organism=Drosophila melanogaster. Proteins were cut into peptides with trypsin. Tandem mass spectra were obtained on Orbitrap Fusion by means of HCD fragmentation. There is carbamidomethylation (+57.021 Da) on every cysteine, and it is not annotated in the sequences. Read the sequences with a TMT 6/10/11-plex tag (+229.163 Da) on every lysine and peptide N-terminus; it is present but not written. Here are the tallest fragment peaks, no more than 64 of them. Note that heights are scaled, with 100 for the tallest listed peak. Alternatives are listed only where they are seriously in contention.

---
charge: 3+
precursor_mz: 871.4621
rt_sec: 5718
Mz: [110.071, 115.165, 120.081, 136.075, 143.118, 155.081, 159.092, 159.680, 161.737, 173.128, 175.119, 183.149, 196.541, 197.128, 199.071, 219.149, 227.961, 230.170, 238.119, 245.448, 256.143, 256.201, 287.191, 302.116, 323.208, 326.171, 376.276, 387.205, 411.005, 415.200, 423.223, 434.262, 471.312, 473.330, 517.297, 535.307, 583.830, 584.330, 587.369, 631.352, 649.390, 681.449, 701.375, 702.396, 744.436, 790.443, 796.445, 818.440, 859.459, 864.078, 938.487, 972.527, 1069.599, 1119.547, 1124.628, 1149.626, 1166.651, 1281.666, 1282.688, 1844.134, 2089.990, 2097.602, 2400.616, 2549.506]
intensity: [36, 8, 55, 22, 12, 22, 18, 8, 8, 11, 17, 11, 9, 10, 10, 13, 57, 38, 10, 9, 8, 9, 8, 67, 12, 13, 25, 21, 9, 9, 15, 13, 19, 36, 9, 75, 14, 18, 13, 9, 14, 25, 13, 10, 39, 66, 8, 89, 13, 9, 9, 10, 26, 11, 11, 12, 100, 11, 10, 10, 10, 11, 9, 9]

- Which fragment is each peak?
  175.119 y1 +R
631.352 y5
744.436 y6 +L
859.459 y7 +D
1069.599 y9 +PL
1166.651 y10 +P
583.830 y10++
287.191 b1 +G
434.262 b2 +F
535.307 b3 +T
818.440 b5 +PW
1119.547 b8 +PGM(ox)
1149.626 y10-NH3
517.297 b3-H2O
790.443 a5
155.081 PG internal
302.116 PGM(ox) internal
326.171 PLD internal
415.200 PGM(ox)I internal
423.223 DPPL internal
649.390 PPLDLL internal
120.081 Imm-F
159.092 Imm-W
230.170 intact tag
584.330 y10++ iso1

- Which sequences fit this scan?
  GFTPWPGM(ox)IVDPPLDLLSQQR
Confidence: 0.99

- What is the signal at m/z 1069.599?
  Assignment for m/z 1069.599: y9, i.e. the last 9 residues (PLDLLSQQR), charge 1+.

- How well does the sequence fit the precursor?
  Against the calculated m/z of 871.4630, the error is -1.0 ppm.

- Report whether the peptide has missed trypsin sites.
  Missed sites: 0.